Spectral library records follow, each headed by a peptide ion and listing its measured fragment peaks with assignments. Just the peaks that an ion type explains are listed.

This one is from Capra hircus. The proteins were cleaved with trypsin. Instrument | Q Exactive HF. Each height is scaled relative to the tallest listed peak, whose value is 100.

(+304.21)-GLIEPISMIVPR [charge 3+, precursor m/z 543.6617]
mz:1041.56 int:3 = y(9); mz:912.53 int:28 = y(8); mz:815.48 int:16 = y(7); mz:717.44 int:55 = b(4); mz:702.40 int:86 = y(6)
mz:689.45 int:8 = a(4); mz:684.40 int:2 = y(6)-H2O; mz:615.36 int:17 = y(5); mz:588.40 int:50 = b(3); mz:560.40 int:9 = a(3)
mz:484.32 int:24 = y(4); mz:475.31 int:100 = b(2); mz:447.32 int:39 = a(2); mz:429.22 int:7 = internal PISM; mz:371.24 int:13 = y(3)
mz:362.23 int:56 = b(1); mz:354.21 int:6 = y(3)-NH3; mz:332.16 int:16 = internal ISM; mz:305.21 int:3 = intact tag; mz:298.18 int:11 = internal PIS
mz:280.17 int:7 = internal PIS-H2O; mz:272.17 int:25 = y(2); mz:255.15 int:35 = y(2)-NH3; mz:243.13 int:3 = internal IE; mz:219.08 int:16 = internal SM
mz:211.14 int:8 = internal PI; mz:201.12 int:3 = internal IS; mz:191.09 int:10 = internal SM-CO; mz:183.15 int:45 = internal PI-CO; mz:175.12 int:12 = y(1)
mz:158.09 int:3 = y(1)-NH3; mz:112.09 int:3 = immonium R-NH3; mz:104.05 int:6 = immonium M; mz:102.05 int:33 = immonium E
Conf.: 99%

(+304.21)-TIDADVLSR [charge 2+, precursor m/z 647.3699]
mz:919.50 int:14 = b(6); mz:888.48 int:22 = y(8); mz:820.43 int:54 = b(5); mz:802.42 int:8 = b(5)-H2O; mz:775.40 int:31 = y(7)
mz:758.36 int:3 = y(7)-NH3; mz:705.40 int:6 = b(4); mz:660.37 int:75 = y(6); mz:642.35 int:3 = y(6)-H2O; mz:638.36 int:9 = p-H2O^2
mz:634.37 int:20 = b(3); mz:616.37 int:3 = b(3)-H2O; mz:589.34 int:9 = y(5); mz:572.30 int:5 = y(5)-NH3; mz:519.34 int:12 = b(2)
mz:501.33 int:3 = b(2)-H2O; mz:474.30 int:100 = y(4); mz:457.28 int:5 = y(4)-NH3; mz:456.30 int:6 = y(4)-H2O; mz:415.18 int:5 = internal IDAD
mz:406.26 int:18 = b(1); mz:401.17 int:7 = internal DADV; mz:375.24 int:9 = y(3); mz:358.21 int:12 = y(3)-NH3; mz:302.10 int:14 = internal DAD
mz:286.14 int:8 = internal ADV; mz:262.15 int:12 = y(2); mz:245.12 int:21 = y(2)-NH3; mz:244.14 int:3 = y(2)-H2O; mz:201.12 int:4 = internal LS
mz:187.07 int:6 = internal DA; mz:175.12 int:50 = y(1); mz:158.09 int:14 = y(1)-NH3; mz:112.09 int:11 = immonium R-NH3
Conf.: 99%

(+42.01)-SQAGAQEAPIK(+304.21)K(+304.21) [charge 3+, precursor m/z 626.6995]
mz:1164.78 int:3 = y(5); mz:1093.75 int:12 = y(4); mz:883.61 int:5 = y(2); mz:775.48 int:3 = y(9)^2; mz:714.48 int:2 = internal APIK(+304.21)
mz:711.45 int:2 = y(7)^2; mz:702.93 int:4 = y(7)-NH3^2; mz:647.42 int:5 = y(6)^2; mz:643.44 int:5 = internal PIK(+304.21); mz:638.41 int:3 = y(6)-H2O^2
mz:582.90 int:15 = y(5)^2; mz:574.39 int:5 = y(5)-NH3^2; mz:547.38 int:39 = y(4)^2; mz:498.85 int:3 = y(3)^2; mz:457.21 int:8 = b(5)
mz:451.31 int:33 = y(1); mz:442.31 int:9 = y(2)^2; mz:440.18 int:4 = b(5)-NH3; mz:439.19 int:4 = b(5)-H2O; mz:386.17 int:32 = b(4)
mz:369.14 int:9 = b(4)-NH3; mz:368.16 int:5 = b(4)-H2O; mz:329.15 int:43 = b(3); mz:328.16 int:5 = internal QAGA; mz:312.12 int:8 = b(3)-NH3
mz:311.14 int:13 = b(3)-H2O; mz:305.21 int:9 = intact tag; mz:258.11 int:36 = b(2); mz:257.12 int:10 = internal QAG; mz:241.08 int:5 = b(2)-NH3
mz:240.10 int:100 = b(2)-H2O; mz:230.11 int:3 = a(2); mz:211.14 int:2 = internal PI; mz:201.09 int:2 = internal EA; mz:200.10 int:17 = internal QA
mz:183.15 int:8 = internal PI-CO; mz:183.08 int:6 = internal EA-H2O; mz:172.11 int:5 = internal QA-CO; mz:130.05 int:7 = b(1); mz:129.07 int:63 = internal AG
mz:102.05 int:3 = a(1); mz:101.07 int:51 = immonium Q
Conf.: 99%

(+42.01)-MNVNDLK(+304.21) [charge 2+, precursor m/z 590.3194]
mz:793.46 int:21 = y(4); mz:776.45 int:7 = y(4)-NH3; mz:679.43 int:16 = y(3); mz:564.40 int:24 = y(2); mz:451.31 int:73 = y(1)
mz:387.17 int:10 = b(3); mz:359.18 int:11 = a(3); mz:305.21 int:18 = intact tag; mz:288.10 int:89 = b(2); mz:230.08 int:9 = internal ND
mz:214.12 int:23 = internal NV; mz:186.12 int:58 = internal NV-CO; mz:174.06 int:100 = b(1); mz:146.06 int:74 = a(1); mz:104.05 int:31 = immonium M
Conf.: 99%

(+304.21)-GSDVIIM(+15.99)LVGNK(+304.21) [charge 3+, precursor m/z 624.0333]
mz:1036.55 int:9 = b(7); mz:889.52 int:26 = b(6); mz:776.44 int:100 = b(5); mz:721.46 int:10 = y(4); mz:663.36 int:81 = b(4)
mz:635.37 int:8 = a(4); mz:622.38 int:39 = y(3); mz:564.29 int:70 = b(3); mz:451.32 int:15 = y(1); mz:305.21 int:9 = intact tag
mz:261.13 int:17 = internal IM(+15.99); mz:233.13 int:11 = internal IM(+15.99)-CO; mz:157.10 int:5 = internal VG
Conf.: 99%